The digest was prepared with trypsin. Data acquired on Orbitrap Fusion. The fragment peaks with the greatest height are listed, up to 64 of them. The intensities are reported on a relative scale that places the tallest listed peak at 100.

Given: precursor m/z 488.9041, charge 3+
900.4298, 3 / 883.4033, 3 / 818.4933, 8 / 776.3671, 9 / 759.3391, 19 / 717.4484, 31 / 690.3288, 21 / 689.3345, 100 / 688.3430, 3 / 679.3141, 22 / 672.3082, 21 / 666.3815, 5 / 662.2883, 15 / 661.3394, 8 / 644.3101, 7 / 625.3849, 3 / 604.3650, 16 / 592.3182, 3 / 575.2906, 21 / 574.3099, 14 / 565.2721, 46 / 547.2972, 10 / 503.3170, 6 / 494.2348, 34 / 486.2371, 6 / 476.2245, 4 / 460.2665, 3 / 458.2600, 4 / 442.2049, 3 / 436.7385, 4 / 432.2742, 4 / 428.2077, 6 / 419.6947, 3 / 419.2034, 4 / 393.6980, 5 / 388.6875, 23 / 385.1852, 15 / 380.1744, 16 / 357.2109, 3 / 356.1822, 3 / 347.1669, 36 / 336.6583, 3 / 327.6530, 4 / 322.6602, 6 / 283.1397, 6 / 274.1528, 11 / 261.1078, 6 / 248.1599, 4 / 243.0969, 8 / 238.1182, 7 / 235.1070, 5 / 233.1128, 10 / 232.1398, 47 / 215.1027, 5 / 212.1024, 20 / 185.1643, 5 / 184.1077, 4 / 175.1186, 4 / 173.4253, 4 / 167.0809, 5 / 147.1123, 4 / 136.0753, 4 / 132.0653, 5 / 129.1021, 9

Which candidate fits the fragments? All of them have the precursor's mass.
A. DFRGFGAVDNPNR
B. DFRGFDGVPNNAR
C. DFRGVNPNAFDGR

Choose C, DFRGVNPNAFDGR. Totals of matched b and y ions: 3 for A, 3 for B and 16 for C.

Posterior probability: 99%
Peak labels: 175.12 is y1 +R, 232.14 is y2 +G, 347.17 is y3 +D, 494.23 is y4 +F, 565.27 is y5 +A, 283.14 is y5(2+), 679.31 is y6 +N, 776.37 is y7 +P, 388.69 is y7(2+), 419.20 is b3 +DFR, 476.22 is b4 +G, 575.29 is b5 +V, 689.33 is b6 +N, 393.70 is b7(2+) +P, 900.43 is b8 +N, 486.24 is b9(2+) +A, 662.29 is y6-NH3, 759.34 is y7-NH3, 380.17 is y7-NH3(2+), 672.31 is b6-NH3, 336.66 is b6-NH3(2+), 385.19 is b7-NH3(2+), 883.40 is b8-NH3, 442.20 is b8-NH3(2+), 235.11 is a2, 547.30 is a5, 661.34 is a6, 184.11 is int NP-CO, 212.10 is int NP, 460.27 is int FRGV